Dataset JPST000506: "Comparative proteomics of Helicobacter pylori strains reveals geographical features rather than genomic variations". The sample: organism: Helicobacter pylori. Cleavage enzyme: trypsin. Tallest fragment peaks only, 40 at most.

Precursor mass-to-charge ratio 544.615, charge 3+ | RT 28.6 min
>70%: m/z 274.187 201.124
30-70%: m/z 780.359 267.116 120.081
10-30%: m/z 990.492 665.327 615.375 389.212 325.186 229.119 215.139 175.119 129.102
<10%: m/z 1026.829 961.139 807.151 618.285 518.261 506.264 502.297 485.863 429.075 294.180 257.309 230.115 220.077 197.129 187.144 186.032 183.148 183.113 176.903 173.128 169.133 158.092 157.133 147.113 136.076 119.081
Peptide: DIITQAPIDFEDVR - very strong
PTMs: none; Theoretical neutral mass: 1630.8203 Da; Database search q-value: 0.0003; Protein match: UPF0763 protein HP_0664 (HP_0664, P64663); Species: Helicobacter pylori; Neutral mass: 1630.823 Da
Ions assigned:
immonium F: 120.081
y1-NH3: 158.092
y1: 175.119
int(IT-CO): 187.144
int(IT-H2O): 197.129
a2: 201.124
int(IT): 215.139
b2: 229.119
int(TQ): 230.115
y2: 274.187
y3: 389.212
y4: 518.261
y5: 665.327
y6: 780.359
y8: 990.492